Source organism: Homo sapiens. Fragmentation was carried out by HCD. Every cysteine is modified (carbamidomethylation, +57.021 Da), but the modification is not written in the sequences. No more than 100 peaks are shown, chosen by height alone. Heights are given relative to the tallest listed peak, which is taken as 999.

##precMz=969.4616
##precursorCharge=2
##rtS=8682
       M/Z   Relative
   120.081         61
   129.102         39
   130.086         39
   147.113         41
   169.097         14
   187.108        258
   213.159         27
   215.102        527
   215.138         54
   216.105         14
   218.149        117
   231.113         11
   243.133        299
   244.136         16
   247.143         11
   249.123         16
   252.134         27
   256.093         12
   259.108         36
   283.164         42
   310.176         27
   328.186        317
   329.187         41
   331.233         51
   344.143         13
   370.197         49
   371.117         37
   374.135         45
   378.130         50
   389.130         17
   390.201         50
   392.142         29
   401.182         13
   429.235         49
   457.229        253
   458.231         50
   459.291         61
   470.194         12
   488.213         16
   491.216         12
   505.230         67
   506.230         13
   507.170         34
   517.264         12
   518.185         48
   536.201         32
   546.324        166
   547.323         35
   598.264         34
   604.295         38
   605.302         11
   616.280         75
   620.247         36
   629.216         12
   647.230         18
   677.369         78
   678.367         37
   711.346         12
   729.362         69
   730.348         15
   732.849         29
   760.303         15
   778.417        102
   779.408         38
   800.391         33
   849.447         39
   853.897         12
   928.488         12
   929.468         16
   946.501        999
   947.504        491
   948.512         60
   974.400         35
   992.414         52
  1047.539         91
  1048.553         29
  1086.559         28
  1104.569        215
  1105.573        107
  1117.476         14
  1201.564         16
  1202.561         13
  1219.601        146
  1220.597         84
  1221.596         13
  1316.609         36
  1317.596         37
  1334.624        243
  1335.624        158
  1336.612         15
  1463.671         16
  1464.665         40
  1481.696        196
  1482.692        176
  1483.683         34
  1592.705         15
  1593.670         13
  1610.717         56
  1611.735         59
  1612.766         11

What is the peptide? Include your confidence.
1. DVLEFDDGTPATMSQIAK (confidence 99%)

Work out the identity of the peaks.
120.081 = immonium F, 129.102 = y1-18, 130.086 = y1-17, 147.113 = y1, 169.097 = internal PA, 187.108 = a2, 213.159 = internal VL, 215.102 = b2, 215.138 = internal LE-28, 216.105 = b2 13C, 218.149 = y2, 243.133 = internal LE, 244.136 = internal LE 13C, 310.176 = b3-18, 328.186 = b3, 329.187 = b3 13C, 331.233 = y3, 374.135 = internal EFD-18, 378.130 = internal FDD, 389.130 = internal DDGT, 390.201 = internal LEF, 392.142 = internal EFD, 401.182 = internal PATM, 429.235 = a4, 457.229 = b4, 458.231 = b4 13C, 459.291 = y4, 488.213 = internal PATMS, 505.230 = internal LEFD, 506.230 = internal LEFD 13C, 507.170 = internal EFDD, 546.324 = y5, 547.323 = y5 13C, 604.295 = b5, 605.302 = b5 13C, 677.369 = y6, 678.367 = y6 13C, 778.417 = y7, 849.447 = y8, 853.897 = y16-17^2, 928.488 = y9-18, 929.468 = y9-17, 946.501 = y9, 947.504 = y9 13C, 948.512 = y9 13C2, 974.400 = b9-18, 992.414 = b9, 1047.539 = y10, 1086.559 = y11-18, 1104.569 = y11, 1105.573 = y11 13C, 1219.601 = y12, 1220.597 = y12 13C, 1221.596 = y12 13C2, 1316.609 = y13-18, 1317.596 = y13-17, 1334.624 = y13, 1335.624 = y13 13C, 1463.671 = y14-18, 1464.665 = y14-17, 1481.696 = y14, 1482.692 = y14 13C, 1483.683 = y14 13C2, 1592.705 = y15-18, 1610.717 = y15

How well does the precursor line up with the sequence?
The theoretical m/z is 969.4617, which gives an error of -0.1 ppm.

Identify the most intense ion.
The annotation at m/z 946.501 is y9, which stands for the last 9 residues (PATMSQIAK), charge 1+.

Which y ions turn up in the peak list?
y1, y2, y3, y4, y5, y6, y7, y8, y9, y10, y11, y12, y13, y14 and y15.